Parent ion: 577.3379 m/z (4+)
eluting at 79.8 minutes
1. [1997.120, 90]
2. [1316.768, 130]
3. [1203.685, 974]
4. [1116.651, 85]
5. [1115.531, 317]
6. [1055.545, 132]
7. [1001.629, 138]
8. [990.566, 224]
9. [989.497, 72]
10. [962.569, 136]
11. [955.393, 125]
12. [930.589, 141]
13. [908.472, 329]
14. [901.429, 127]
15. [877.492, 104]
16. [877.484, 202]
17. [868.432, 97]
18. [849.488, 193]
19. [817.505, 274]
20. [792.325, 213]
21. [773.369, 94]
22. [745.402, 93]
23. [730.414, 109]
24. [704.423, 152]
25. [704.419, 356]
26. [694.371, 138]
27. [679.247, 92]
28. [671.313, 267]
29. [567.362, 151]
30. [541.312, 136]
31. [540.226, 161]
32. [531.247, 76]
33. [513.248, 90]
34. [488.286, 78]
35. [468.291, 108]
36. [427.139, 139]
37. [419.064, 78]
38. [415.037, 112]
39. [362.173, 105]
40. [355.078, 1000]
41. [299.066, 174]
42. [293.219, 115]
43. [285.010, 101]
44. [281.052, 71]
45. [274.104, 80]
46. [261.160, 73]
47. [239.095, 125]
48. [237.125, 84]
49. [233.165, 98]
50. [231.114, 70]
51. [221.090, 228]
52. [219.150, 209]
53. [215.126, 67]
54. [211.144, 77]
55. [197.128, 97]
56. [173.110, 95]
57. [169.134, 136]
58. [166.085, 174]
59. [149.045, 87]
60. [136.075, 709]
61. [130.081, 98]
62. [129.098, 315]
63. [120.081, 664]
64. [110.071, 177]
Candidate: IPVKYLEFISDAIIHVLHAK, almost certain
Elemental formula: C111H176N26O27; Precursor mass error: +1.2 ppm; Explained intensity: 40%; Backbone bonds with an ion: 11 of 19; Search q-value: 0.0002; Precursor neutral mass: 2305.322 Da; Order not fixed by the main ion series: I1-P2, K4-F8, L17-K20
Peak annotations:
- 110.07: Imm-H
- 120.08: Imm-F
- 136.08: Imm-Y
- 211.14: b2
- 274.10: int(SDA)
- 468.29: y4
- 488.29: int(PVKY)
- 567.36: y5
- 704.42: y6
- 730.41: int(PVKYLE)
- 817.51: y7
- 930.59: y8
- 962.57: a8
- 990.57: b8
- 1001.63: y9
- 1116.65: y10
- 1203.69: y11
- 1316.77: y12
- 1997.12: y17

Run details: Cleavage enzyme: trypsin.